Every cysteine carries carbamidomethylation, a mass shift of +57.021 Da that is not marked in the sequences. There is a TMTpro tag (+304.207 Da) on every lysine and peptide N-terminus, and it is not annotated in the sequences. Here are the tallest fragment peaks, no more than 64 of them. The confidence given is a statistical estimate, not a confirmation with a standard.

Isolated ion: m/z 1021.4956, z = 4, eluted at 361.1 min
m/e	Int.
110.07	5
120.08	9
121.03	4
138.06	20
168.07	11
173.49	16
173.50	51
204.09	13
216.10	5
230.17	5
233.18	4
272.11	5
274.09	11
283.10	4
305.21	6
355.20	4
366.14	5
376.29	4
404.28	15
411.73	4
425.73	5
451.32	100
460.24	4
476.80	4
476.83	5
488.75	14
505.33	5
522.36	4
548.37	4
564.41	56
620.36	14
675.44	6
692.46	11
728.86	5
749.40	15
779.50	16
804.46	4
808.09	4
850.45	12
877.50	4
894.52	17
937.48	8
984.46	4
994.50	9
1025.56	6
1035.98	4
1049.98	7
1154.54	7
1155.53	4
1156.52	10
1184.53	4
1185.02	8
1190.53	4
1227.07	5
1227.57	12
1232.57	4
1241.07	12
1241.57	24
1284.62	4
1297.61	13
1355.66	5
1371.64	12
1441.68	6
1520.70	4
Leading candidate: VTDETSGCSLTCAQFHPDGLIFGTGTMDSQIK selected as M+1, probability 50%; VTDETSGCSLTCAQ(+0.98)FHPDGLIFGTGTMDSQIK, probability 20%
Deamidation and a 13C precursor both add about 1 Da.
Neutral mass: 4081.953 Da (M+1 peak)
Peaks accounted for under the best match:
451.32	y1
564.41	y2
1241.57	b9
894.52	y5
779.50	y4
404.28	b1
749.40	b4
620.36	b3
1297.61	b21++
850.45	b5
1241.07	b20++
692.46	y3
994.50	b7
120.08	imm(F)
1185.02	b19++ M+1
937.48	b6
1049.98	b16++
1154.54	b8
305.21	intact tag
1025.56	y6
675.44	y3-NH3
1441.68	b24-NH3++
1355.66	y22-H2O++
110.07	imm(H)
216.10	int. SQ
505.33	b2
1520.70	b26-NH3++
1184.53	b19++
1232.57	b20-NH3++
877.50	y5-NH3
376.29	a1

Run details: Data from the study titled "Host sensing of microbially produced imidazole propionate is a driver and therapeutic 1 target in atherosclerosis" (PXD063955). Source organism: Mus musculus. Cleavage enzyme: trypsin. The mass spectrometer used was Orbitrap Fusion, with HCD as the fragmentation method.